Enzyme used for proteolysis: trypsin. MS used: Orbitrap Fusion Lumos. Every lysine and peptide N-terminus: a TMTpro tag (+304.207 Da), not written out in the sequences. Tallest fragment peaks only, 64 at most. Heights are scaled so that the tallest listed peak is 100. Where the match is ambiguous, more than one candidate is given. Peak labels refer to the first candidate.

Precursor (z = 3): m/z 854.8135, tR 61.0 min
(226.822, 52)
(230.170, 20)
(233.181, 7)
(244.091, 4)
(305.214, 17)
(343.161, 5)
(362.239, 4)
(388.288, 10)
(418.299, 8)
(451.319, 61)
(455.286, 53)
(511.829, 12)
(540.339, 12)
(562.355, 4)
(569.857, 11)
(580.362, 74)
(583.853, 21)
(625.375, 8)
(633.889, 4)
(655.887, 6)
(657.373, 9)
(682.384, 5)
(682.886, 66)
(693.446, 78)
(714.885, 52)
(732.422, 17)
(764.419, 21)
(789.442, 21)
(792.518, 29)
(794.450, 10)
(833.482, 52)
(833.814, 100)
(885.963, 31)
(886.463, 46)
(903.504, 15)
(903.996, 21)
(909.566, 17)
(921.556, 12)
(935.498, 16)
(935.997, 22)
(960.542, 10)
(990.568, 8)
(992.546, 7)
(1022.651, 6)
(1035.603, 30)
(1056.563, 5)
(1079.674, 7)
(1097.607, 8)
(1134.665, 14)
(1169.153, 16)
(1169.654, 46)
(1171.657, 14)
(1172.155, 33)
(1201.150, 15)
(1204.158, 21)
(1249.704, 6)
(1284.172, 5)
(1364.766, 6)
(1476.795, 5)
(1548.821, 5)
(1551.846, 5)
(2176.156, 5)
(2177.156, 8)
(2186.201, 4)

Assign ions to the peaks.
451.319	y(1)
580.362	y(2)
693.446	y(3)
792.518	y(4)
921.556	y(5)
1035.603	y(6)
1134.665	y(7)
1249.704	y(8)
362.239	b(1)
909.566	b(3)
455.286	b(3) 2+
1022.651	b(4)
511.829	b(4) 2+
1079.674	b(5)
540.339	b(5) 2+
583.853	b(6) 2+
657.373	b(7) 2+
714.885	b(8) 2+
764.419	b(9) 2+
885.963	b(11) 2+
935.498	b(12) 2+
1056.563	b(14) 2+
562.355	y(2)-H2O
1476.795	y(11)-CH4SO
1364.766	b(8)-CH4SO
833.482	p-CH4SO 3+
244.091	int. NE
343.161	int. VNE
305.214	intact tag
833.814	p-CH4SO 3+ iso1
886.463	b(11) 2+ iso1
935.997	b(12) 2+ iso1

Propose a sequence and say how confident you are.
GKDLGSM[Oxidation]DVNEVIEK
Posterior probability: 99%

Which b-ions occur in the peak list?
b1, b3, b4, b5, b6, b7, b8, b9, b11, b12 and b14.

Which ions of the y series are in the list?
y1, y2, y3, y4, y5, y6, y7 and y8.